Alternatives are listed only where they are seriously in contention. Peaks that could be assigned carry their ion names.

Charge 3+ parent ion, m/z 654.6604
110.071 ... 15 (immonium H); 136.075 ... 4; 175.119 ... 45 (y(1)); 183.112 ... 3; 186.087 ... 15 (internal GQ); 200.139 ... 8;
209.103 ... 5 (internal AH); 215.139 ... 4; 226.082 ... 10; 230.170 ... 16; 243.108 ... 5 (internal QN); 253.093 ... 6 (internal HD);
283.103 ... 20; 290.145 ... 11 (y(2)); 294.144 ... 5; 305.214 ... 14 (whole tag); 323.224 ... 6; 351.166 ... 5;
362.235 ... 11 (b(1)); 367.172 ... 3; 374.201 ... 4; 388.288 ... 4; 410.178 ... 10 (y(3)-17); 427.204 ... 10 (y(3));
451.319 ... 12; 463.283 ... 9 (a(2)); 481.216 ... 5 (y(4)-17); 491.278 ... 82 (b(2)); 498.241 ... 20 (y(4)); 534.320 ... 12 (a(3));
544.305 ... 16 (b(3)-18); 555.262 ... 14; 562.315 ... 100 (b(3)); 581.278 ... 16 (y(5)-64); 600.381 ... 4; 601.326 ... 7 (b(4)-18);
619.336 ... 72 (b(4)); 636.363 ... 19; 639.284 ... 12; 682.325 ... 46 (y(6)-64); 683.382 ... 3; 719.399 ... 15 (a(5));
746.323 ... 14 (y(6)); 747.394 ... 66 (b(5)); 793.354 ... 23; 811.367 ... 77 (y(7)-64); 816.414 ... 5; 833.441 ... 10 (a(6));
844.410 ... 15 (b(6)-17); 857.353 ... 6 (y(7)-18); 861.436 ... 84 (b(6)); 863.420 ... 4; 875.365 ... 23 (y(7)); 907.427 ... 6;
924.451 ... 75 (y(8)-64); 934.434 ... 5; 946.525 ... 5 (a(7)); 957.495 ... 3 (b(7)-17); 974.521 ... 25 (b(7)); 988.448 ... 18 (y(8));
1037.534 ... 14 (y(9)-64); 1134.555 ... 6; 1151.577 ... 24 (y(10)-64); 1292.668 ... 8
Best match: (tmtpro)-GEAGQNLLETM(ox)AHDR 99%
Modified residues: a TMTpro tag on the N-terminus and oxidation on M11 | Molecular formula: C74[13C]7H133N23[15N]2O29S | Source protein: E3 SUMO-protein ligase RanBP2 (Ranbp2, Q9ERU9) | Residues: 336-350 | Taxon: Mus musculus | Precursor neutral mass: 1960.959 Da | Order not fixed by the main ion series: T10-M11

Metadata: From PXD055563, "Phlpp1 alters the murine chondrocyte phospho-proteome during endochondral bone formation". Sample from Mus musculus. Sample conditions: material: chondrocytes; extract: total protein (unenriched); fraction: 03. Enzymatic digestion was performed using trypsin. The peptides were measured on Orbitrap Fusion Lumos.